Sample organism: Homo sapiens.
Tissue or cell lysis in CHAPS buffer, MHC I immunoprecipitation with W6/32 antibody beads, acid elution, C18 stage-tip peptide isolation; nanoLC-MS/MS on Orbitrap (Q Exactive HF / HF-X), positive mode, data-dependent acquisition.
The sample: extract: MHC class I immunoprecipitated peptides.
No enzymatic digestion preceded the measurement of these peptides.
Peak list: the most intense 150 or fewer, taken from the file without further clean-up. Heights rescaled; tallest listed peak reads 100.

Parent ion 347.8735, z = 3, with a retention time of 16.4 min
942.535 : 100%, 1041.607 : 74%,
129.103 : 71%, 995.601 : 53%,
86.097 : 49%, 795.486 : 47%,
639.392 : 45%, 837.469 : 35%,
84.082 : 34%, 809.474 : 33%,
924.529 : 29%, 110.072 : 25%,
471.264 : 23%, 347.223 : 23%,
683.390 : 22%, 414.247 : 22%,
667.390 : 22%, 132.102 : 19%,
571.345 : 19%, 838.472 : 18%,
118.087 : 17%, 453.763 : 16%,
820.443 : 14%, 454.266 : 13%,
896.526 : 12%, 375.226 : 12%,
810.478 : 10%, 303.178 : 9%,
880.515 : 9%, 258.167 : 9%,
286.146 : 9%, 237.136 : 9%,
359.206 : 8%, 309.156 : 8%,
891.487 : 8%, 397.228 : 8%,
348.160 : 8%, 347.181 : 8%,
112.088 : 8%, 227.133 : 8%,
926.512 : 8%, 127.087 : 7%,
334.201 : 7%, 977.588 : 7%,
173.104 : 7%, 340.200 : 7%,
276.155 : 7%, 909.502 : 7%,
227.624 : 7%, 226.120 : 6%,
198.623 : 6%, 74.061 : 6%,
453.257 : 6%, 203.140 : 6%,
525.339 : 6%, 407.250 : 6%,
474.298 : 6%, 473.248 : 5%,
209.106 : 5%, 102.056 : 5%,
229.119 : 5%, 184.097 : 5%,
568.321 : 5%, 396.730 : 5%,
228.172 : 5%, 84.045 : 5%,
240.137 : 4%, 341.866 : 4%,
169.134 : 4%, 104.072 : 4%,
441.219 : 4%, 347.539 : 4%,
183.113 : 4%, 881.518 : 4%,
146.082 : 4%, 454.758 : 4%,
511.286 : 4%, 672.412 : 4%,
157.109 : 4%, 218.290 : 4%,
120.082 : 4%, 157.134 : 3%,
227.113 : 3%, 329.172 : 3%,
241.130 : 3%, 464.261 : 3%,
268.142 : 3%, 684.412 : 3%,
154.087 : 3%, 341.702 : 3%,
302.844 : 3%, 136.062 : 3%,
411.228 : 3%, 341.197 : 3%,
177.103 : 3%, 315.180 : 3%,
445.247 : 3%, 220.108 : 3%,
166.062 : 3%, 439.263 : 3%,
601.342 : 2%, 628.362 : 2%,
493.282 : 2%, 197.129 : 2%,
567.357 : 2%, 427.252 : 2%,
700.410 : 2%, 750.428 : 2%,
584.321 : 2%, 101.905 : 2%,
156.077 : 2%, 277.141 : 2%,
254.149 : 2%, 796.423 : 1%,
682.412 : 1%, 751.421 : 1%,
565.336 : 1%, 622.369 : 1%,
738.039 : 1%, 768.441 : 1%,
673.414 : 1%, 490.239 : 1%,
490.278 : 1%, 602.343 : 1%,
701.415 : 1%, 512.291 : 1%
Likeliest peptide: REKGPVKEV
How sure: 0.99
Formula: C45H80N14O14
Monoisotopic mass: 1040.5978 Da
Share of listed intensity explained: 37%
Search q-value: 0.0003
Source protein: Chondrosarcoma-associated gene 1 protein (CSAG1, Q6PB30)
Location: 63-71
Taxon: Homo sapiens
Neutral mass: 1040.599 Da
Ion assignments: immonium E-18 at 84.045, immonium K-17 at 84.082, immonium E at 102.056, immonium R-17 at 112.088, y1 at 118.087, b3-18^2 at 198.623, b4-18^2 at 227.133, b4-17^2 at 227.624, y2-18 at 229.119, int(GPV) at 254.149, b2-18 at 268.142, b5-17^2 at 276.155, b2 at 286.146, b6^2 at 334.201, precursor-18^3 at 341.866, y3 at 375.226, b3-17 at 397.228, b3 at 414.247, b4-18 at 453.257, b8-18^2 at 453.763, int(PVKE) at 454.266, b4 at 471.264, y4 at 474.298, b5 at 568.321, y5 at 571.345, y6 at 628.362, a6 at 639.392, b6 at 667.390, b7 at 795.486, b8 at 924.529, precursor at 1041.607